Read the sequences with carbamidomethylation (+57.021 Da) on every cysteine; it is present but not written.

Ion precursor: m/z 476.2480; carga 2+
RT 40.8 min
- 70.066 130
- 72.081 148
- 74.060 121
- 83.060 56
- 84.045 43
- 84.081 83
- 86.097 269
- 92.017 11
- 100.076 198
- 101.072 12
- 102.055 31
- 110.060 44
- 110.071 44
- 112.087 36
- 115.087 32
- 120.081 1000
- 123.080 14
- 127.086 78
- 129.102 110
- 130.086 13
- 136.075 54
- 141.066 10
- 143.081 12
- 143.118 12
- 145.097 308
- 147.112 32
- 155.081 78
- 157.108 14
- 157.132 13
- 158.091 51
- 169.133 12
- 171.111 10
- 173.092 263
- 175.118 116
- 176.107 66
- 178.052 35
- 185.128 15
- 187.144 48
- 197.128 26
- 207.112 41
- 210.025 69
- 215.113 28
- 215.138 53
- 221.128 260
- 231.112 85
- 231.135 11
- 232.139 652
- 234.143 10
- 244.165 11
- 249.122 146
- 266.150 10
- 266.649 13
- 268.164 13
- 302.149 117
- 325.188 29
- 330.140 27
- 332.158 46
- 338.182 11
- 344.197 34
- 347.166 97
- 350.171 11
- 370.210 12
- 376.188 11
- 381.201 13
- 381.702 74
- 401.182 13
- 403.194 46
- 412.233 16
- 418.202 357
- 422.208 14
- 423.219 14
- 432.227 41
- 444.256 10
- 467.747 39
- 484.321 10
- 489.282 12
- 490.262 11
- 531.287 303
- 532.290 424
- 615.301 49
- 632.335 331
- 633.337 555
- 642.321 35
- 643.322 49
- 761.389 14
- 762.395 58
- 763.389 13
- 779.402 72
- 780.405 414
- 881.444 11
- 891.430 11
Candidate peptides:
#1 ATFTLADGR	very strong
Modified residues: none | Precursor error: -0.7 ppm | Matched intensity: 59% | Protein: Serine protease PepD (RAM_42775, A0A9R0P622) | Location: 449-457 | Neutral mass: 950.481 Da | Order not fixed by the main ion series: A1-T2
Fragment assignments: y1+ +R at 175.118, y2+ +G at 232.139, y3+ +D at 347.166, y4+ +A at 418.202, y5+ +L at 531.287, y5++ at 266.150, y6+ +T at 632.335, y7+ +F at 779.402, b2+ +AT at 173.092, y1-H2O+ at 157.108, y1-NH3+ at 158.091, y2-NH3+ at 215.113, y3-NH3+ at 330.140, y7-H2O+ at 761.389, y7-H2O++ at 381.201, b2-H2O+ at 155.081, b3-H2O+ at 302.149, b4-H2O+ at 403.194, a2+ at 145.097, int(LA-CO) at 157.132, int(LA) at 185.128, int(TL-CO) at 187.144, int(TL-H2O) at 197.128, int(TL) at 215.138, int(TF-CO) at 221.128, int(TF-H2O) at 231.112, int(TF) at 249.122, int(TFT-H2O) at 332.158, int(TFT) at 350.171, immonium T at 74.060, immonium L/I at 86.097, immonium R-NH3 at 112.087, immonium F at 120.081

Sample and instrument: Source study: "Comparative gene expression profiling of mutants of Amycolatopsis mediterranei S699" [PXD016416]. Organism: Amycolatopsis mediterranei S699. Experimental condition: material: cells. The digest was prepared with trypsin. Note that the instrument was Q Exactive.